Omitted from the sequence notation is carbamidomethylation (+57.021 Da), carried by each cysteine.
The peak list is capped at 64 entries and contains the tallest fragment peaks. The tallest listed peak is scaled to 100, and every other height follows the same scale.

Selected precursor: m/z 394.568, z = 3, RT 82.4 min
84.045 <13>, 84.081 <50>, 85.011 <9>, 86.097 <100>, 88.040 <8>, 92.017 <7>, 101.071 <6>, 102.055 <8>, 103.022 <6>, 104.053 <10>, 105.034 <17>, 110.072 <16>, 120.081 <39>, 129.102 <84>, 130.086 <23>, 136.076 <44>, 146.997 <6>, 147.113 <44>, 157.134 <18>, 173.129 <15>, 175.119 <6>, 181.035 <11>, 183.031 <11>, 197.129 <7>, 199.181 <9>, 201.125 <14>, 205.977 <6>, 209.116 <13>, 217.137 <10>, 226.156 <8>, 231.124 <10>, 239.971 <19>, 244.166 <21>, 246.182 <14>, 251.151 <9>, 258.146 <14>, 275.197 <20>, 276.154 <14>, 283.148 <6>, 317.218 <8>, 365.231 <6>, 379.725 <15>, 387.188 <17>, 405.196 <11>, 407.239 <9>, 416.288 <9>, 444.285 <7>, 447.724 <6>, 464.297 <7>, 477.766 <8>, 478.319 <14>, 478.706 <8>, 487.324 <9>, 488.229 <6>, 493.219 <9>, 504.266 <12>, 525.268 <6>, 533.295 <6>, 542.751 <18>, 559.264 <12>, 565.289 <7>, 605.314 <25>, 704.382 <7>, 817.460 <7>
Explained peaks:
84.045,Imm-E-H2O
84.081,Imm-K-NH3
86.097,Imm-L/I
102.055,Imm-E
110.072,Imm-H
129.102,y1-H2O+
130.086,y1-NH3+
147.113,y1+
258.146,y2-H2O+
276.154,y2+
365.231,b3+
387.188,y3-H2O+
405.196,y3+
477.766,y8++
478.319,b4+
504.266,y4+
533.295,y9-NH3++
605.314,y5+
704.382,y6+
817.460,y7+
Interpretation: VKHLVTVEEK - 99%
Bond coverage: 8 of 9
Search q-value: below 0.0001
Taxon: Staphylococcus aureus
Measured neutral mass: 1180.682 Da

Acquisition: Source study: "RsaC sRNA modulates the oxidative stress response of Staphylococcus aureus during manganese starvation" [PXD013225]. Taxonomy: Staphylococcus aureus. Proteolysis was carried out with trypsin.